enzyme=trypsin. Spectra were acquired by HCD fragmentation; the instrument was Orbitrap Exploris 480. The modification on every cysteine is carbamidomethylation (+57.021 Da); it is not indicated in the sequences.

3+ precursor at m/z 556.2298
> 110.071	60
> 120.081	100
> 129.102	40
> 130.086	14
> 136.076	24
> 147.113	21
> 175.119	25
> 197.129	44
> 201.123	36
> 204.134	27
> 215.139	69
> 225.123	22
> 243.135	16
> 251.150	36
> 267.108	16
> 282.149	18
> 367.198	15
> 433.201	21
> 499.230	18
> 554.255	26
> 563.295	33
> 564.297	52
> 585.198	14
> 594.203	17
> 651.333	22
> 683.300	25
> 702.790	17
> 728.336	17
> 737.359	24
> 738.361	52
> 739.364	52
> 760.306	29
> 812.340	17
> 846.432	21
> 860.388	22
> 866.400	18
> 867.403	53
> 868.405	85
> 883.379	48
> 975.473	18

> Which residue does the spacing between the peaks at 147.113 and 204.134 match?
The difference is 57.021, which corresponds to glycine (G), residue mass 57.021.

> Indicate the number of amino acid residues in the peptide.
Its length is 13 residues.

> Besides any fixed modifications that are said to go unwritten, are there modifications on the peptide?
Modifications to report: none.

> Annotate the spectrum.
110.071 -> imm. H; 120.081 -> imm. F; 129.102 -> y1-H2O; 130.086 -> y1-NH3; 136.076 -> imm. Y; 147.113 -> y1; 204.134 -> y2; 367.198 -> y3; 585.198 -> b9-H2O++; 594.203 -> b9++; 702.790 -> y11++; 760.306 -> y12++

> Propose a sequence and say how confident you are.
FDCHHCNESLYGK
Est. probability: 0.99

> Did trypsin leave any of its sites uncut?
Missed cleavages: none.

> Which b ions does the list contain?
b9.